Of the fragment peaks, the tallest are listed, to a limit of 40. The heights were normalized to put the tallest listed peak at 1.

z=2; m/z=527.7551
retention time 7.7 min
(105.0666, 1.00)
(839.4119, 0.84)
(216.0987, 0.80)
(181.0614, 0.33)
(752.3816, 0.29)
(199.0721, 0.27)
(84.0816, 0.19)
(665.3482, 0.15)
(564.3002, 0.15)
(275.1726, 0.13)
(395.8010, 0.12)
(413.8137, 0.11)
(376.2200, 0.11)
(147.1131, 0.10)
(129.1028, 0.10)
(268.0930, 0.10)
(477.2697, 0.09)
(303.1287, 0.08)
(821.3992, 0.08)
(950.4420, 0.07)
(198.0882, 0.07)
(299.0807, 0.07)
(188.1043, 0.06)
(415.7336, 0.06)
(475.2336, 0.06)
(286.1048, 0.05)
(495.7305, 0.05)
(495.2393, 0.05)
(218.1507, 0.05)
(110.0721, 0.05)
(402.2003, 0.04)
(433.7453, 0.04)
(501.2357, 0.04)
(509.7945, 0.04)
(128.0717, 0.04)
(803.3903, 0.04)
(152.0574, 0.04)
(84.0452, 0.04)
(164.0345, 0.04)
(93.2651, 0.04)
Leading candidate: SQSSTSTTGAK - 0.99
Elemental formula: C40H71N13O20; Calculated mass: 1053.4938 Da; Precursor mass error: +1.7 ppm; Explained intensity: 62%; Bonds covered: 9 of 10; Protein: DNA topoisomerase 2-alpha (TOP2A, P11388); Organism: Homo sapiens; Residues the ladder does not order: S1-Q2
Labelled peaks: y1 +K at 147.11; y2 +A at 218.15; y3 +G at 275.17; y4 +T at 376.22; y5 +T at 477.27; y6 +S at 564.30; y7 +T at 665.35; y8 +S at 752.38; y9 +S at 839.41; b2 +SQ at 216.10; b3 +S at 303.13; y1-H2O at 129.10; y9-H2O at 821.40; y10-NH3 at 950.44; y10-H2O^2 at 475.23; b2-H2O at 198.09; b2-NH3 at 199.07; b3-NH3 at 286.10; a2 at 188.10; immonium Q-NH3 at 84.05; immonium K-NH3 at 84.08

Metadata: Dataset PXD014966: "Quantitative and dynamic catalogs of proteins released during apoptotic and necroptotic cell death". The sample originates from Homo sapiens. The sample: time: 7 h; method: label-free. Enzymatic digestion was performed using trypsin. Peptides were fragmented with HCD.